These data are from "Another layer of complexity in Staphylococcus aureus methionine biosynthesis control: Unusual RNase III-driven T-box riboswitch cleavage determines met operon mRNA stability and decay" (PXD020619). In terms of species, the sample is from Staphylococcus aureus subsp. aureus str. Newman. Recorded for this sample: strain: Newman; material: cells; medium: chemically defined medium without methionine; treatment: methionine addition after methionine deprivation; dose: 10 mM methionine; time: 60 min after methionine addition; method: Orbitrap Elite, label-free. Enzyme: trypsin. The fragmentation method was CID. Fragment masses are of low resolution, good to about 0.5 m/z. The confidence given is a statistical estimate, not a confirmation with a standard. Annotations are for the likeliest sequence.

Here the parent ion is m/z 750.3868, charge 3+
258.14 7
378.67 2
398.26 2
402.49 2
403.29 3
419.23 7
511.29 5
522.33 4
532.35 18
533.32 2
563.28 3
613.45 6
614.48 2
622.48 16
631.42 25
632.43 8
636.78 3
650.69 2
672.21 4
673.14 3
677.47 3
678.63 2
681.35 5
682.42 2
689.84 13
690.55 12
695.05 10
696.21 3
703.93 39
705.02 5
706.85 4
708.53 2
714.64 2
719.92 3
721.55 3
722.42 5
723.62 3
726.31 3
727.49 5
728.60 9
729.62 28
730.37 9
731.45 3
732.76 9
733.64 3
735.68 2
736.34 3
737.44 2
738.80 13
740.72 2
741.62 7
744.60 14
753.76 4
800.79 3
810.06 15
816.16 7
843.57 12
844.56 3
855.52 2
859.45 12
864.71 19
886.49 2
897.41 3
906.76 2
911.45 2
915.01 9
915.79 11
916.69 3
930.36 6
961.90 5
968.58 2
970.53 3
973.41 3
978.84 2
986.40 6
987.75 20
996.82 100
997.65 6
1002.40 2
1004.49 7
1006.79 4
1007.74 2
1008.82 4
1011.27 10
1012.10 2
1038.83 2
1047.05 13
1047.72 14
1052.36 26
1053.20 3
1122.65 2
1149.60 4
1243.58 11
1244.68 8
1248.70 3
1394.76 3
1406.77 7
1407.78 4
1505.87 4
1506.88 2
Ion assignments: 258.14 is b2 | 403.29 is b3-H2O | 419.23 is y4 | 522.33 is b4 | 532.35 is y5 | 533.32 is y5 isotope | 622.48 is b11++ | 631.42 is y6 | 632.43 is y6 isotope | 695.05 is b12-H2O++ | 703.93 is b12++ | 727.49 is y7-NH3 | 810.06 is b14++ | 843.57 is y8 | 844.56 is y8 isotope | 859.45 is b15++ | 864.71 is y16++ | 915.01 is y17++ | 970.53 is b8 | 987.75 is y18-H2O++ | 996.82 is y18++ | 1047.05 is y19++ | 1052.36 is b19++ | 1243.58 is b11 | 1244.68 is b11 isotope | 1394.76 is y13 | 1406.77 is b12 | 1407.78 is b12 isotope | 1505.87 is b13 | 1506.88 is b13 isotope
Putative peptide: [Carbamidomethyl]-VTYTPHVDTGDYVIVINASK, 0.85
Modifications: carbamidomethylation on the N-terminus | Error: +0.4 ppm | Intensity explained: 55% | Bond coverage: 13 of 19 | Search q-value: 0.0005 | Protein match: Large ribosomal subunit protein uL13 (rplM, A6QJ60) | Location: 43-62 | Organism: Staphylococcus aureus